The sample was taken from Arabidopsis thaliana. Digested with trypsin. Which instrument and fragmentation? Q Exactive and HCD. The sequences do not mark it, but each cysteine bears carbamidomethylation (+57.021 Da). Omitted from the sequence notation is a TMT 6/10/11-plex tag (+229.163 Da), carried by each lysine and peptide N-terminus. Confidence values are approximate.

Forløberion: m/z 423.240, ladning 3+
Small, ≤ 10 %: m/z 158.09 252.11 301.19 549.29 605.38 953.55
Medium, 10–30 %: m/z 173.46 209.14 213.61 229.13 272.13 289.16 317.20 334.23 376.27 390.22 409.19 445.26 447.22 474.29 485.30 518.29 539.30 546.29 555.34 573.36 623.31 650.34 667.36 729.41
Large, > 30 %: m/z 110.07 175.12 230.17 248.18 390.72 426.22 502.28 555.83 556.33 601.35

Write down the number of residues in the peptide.
9 residues long.

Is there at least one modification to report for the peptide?
None to report.

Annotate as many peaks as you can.
ion	m/z
Imm-H	110.07
y1-NH3	158.09
y1	175.12
y3++	213.61
tag ion	230.17
int. HN	252.11
y2-NH3	272.13
y2	289.16
b1	317.20
y3-NH3	409.19
y3	426.22
b2	445.26
a3	474.29
b3	502.28
y4	539.30
a4	573.36
b4	601.35
y5-NH3	650.34
y5	667.36
b5	729.41

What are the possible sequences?
SQGVQIHNR
Assignment confidence: high, 99%
Also possible: none

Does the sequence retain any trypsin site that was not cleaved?
No site was missed.